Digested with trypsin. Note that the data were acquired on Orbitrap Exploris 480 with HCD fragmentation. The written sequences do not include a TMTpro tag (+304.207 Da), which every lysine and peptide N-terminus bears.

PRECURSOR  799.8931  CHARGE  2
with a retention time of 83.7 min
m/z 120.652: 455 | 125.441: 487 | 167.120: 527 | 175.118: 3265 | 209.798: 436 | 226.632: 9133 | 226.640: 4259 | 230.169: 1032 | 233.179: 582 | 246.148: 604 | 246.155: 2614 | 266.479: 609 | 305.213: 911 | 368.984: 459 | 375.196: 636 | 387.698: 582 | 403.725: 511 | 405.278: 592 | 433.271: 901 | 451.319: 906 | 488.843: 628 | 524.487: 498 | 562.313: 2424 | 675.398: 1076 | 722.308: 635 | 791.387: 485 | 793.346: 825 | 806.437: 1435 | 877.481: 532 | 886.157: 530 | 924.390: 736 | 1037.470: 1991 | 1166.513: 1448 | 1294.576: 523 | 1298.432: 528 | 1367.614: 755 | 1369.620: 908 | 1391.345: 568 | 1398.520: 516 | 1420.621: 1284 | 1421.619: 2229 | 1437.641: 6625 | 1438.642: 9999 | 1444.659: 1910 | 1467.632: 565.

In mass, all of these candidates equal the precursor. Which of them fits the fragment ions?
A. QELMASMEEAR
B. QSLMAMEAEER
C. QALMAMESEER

A fits best.

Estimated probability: 0.99
Peaks accounted for: {"y1": 175.118, "y2": 246.155, "cleaved tag": 305.213, "y3": 375.196, "a1": 405.278, "b1": 433.271, "b2": 562.313, "b3": 675.398, "y6": 722.308, "precursor-NH3++": 791.387, "y7": 793.346, "b4": 806.437, "b5": 877.481, "y8": 924.390, "y9": 1037.470, "y10": 1166.513}